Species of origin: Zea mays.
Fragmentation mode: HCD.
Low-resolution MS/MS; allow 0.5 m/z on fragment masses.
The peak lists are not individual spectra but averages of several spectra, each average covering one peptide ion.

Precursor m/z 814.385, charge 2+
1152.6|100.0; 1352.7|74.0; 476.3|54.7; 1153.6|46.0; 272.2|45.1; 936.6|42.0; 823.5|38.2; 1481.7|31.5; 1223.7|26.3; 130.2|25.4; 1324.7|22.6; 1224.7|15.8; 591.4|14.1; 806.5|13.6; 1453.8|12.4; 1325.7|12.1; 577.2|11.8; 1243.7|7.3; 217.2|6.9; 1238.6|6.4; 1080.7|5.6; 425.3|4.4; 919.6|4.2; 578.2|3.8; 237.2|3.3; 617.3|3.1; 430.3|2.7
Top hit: DRIGYSMITDAEEK (0.99)
PTMs: none; Molecular formula: C68H110N18O26S; Matched intensity: 90%; Source protein: Cysteine synthase (P80608); Location: 50-63; Species: Zea mays; Stretches of unproven order: D1-R2, G4-S6, I8-T9
Interpreted peaks: {"y1-NH3": 130.2, "b2": 272.2, "b4-NH3": 425.3, "y4": 476.3, "b10²⁺": 577.2, "y5": 591.4, "b7": 823.5, "y8": 936.6, "b10": 1152.6, "b10+i": 1153.6, "b11": 1223.7, "b11+i": 1224.7, "y11": 1243.7, "a12": 1324.7, "b12": 1352.7, "a13": 1453.8, "b13": 1481.7}